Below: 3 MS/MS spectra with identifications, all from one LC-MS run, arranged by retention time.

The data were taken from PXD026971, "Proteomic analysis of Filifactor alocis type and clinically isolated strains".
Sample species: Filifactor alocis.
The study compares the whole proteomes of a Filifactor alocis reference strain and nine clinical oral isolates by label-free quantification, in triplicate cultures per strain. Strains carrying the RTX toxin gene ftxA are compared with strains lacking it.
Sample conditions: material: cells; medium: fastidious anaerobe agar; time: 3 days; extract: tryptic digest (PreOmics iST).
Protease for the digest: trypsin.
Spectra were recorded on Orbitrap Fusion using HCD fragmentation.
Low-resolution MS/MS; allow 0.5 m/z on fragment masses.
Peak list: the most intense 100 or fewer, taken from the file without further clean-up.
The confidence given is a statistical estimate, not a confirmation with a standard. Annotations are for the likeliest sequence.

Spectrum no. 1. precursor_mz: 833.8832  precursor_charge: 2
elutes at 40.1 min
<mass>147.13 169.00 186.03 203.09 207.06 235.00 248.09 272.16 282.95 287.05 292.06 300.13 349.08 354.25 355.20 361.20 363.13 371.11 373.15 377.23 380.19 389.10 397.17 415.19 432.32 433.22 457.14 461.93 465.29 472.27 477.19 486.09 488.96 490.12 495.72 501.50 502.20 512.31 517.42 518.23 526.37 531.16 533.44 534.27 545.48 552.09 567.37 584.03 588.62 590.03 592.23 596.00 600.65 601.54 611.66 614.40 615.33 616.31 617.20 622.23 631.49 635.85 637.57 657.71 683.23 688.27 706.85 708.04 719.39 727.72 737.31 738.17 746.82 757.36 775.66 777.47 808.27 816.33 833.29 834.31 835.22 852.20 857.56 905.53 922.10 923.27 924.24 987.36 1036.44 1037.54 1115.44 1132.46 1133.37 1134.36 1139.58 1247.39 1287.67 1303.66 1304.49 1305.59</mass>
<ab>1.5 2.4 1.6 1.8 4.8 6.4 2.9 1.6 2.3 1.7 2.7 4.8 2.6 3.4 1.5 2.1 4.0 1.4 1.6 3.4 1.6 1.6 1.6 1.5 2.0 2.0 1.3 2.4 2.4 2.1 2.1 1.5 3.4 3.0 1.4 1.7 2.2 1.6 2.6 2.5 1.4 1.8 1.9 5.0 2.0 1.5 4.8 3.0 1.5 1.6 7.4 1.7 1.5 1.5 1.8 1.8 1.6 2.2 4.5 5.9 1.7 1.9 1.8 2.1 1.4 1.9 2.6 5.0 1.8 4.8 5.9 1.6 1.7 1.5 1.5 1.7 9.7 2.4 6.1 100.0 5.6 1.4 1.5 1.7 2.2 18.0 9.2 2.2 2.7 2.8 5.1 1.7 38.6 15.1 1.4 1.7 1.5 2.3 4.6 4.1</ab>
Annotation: y1 (147.13), y2 (248.09), y3 (377.23), y6 (622.23), y7 (737.31), y8 (808.27), y9 (923.27), y10 (1036.44), y11 (1133.37), y11^2+ (567.37), y12 (1247.39), y13 (1304.49), b2 (235.00), b3 (363.13), b5 (534.27), y11-H2O (1115.44), a2 (207.06), y7 13C (738.17), y9 13C (924.24), y11 13C (1134.36), y13 13C (1305.59)
Proposed peptide: AYQGNPIN[Deamidated]ADGSTETK [almost certain, 98%]
Modified residues: deamidation on N8
Precursor mass error: +2.2 ppm

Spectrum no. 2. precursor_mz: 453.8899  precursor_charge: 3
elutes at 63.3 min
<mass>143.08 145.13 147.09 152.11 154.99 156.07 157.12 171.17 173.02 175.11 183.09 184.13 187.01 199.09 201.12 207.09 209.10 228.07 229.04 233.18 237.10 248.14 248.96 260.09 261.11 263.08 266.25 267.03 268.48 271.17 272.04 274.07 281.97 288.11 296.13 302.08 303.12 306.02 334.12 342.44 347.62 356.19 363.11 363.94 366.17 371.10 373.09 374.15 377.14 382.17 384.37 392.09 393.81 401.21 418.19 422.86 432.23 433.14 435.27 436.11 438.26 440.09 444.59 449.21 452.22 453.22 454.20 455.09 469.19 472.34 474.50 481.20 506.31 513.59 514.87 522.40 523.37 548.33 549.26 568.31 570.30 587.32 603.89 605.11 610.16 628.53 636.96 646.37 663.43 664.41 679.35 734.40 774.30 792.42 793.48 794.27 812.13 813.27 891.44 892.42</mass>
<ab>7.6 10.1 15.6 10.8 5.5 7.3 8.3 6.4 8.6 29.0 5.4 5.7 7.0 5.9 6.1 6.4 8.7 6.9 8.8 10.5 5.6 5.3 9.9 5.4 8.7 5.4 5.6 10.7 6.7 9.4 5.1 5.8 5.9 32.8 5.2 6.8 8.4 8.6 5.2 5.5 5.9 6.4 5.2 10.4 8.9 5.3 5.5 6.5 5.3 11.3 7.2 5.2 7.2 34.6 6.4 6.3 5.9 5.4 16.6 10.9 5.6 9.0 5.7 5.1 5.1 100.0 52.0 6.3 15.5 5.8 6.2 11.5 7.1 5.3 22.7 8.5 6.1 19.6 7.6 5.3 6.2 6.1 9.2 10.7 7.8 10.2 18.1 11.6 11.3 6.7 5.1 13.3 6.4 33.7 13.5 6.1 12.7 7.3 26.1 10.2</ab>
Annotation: y1 (175.11), y2 (288.11), y3 (401.21), y4 (548.33), y5 (663.43), y6 (792.42), y7 (891.44), y8^2+ (514.87), y10^2+ (636.96), b4 (469.19), b5 (568.31), y1-H2O (157.12), y2-NH3 (271.17), y4 13C (549.26), y6 13C (793.48), y7 13C (892.42)
Proposed peptide: SN[Deamidated]EHVEDFIIR [highly likely, 95%]
Modified residues: deamidation on N2
Precursor mass error: +0.9 ppm

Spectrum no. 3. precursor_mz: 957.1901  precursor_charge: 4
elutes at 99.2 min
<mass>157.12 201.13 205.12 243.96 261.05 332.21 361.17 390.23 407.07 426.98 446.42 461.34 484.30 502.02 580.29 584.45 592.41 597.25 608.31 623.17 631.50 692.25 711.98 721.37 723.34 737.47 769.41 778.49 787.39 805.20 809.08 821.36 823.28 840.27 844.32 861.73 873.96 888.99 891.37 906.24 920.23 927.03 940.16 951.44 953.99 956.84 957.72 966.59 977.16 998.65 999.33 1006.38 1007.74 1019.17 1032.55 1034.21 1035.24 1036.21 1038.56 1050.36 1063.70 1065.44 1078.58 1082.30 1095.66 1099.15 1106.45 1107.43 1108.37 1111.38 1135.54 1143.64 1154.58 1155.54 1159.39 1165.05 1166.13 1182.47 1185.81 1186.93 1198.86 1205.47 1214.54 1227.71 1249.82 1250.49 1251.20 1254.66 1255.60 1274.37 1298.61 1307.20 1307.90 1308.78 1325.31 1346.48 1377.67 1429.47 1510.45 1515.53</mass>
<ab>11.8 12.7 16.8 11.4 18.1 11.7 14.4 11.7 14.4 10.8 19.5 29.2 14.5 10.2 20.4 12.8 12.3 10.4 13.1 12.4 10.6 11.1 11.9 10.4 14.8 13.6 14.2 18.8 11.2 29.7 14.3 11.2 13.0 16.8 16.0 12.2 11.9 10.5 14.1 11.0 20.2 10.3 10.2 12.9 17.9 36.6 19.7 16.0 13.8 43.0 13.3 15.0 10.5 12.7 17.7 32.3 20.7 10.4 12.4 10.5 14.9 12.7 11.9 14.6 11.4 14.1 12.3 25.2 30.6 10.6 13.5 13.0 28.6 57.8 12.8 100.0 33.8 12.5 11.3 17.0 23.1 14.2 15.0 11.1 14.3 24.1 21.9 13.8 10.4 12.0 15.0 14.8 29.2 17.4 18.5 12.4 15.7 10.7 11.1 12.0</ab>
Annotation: y3 (407.07), y17^2+ (998.65), y18^2+ (1034.21), y19^2+ (1107.43), y20^2+ (1165.05), y23^2+ (1307.90), y25^2+ (1429.47), y30^3+ (1155.54), b3 (361.17), b6 (692.25), b18^2+ (1038.56), y3-NH3 (390.23), b7-H2O (787.39), b8-NH3 (951.44), a2 (205.12)
Proposed peptide: TMQPYAIYNEDGLDFADMAAYVADHKVLC[Carbamidomethyl]DYPK selected as M+1 [almost certain, 98%]
Modified residues: carbamidomethylation on C29